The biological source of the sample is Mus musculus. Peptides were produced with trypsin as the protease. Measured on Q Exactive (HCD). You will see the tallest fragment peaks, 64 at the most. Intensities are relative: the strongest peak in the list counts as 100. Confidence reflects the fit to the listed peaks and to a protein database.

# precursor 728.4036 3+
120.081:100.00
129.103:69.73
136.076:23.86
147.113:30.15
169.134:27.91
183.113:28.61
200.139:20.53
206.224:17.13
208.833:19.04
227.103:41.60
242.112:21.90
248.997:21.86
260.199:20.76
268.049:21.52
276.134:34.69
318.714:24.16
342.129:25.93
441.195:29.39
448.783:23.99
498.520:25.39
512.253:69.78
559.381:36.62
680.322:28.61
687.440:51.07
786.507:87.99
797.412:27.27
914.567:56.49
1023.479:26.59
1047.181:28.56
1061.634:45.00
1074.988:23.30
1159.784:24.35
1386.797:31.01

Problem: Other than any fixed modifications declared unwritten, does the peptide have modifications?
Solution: The answer is no.

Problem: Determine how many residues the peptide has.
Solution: Its length is 19 residues.

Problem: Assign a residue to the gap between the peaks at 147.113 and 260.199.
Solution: The separation is 113.086, consistent with leucine or isoleucine (L/I) at residue mass 113.084.

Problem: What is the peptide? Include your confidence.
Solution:
1. VPEDLKDPEVFQVQSLVLK - 0.99

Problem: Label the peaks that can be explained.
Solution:
120.08: imm. F
786.51: y7
512.25: b9++
129.10: y1-H2O
914.57: y8
687.44: y6
1061.63: y9
227.10: internal-PE
559.38: y5
276.13: internal-FQ
1386.80: y12
147.11: y1
441.20: b4
169.13: a2
342.13: internal-PED
448.78: y8-H2O++
260.20: y2

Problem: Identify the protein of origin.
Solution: Developmental pluripotency-associated protein 5A (Dppa5a, Q9CQS7), residues 17 to 35.

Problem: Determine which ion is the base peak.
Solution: That peak, m/z 120.081, is imm. F: the immonium ion of phenylalanine.

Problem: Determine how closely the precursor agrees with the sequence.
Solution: Compared with the calculated m/z (728.4035), the error amounts to +0.2 ppm.

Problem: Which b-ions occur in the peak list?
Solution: b4 and b9.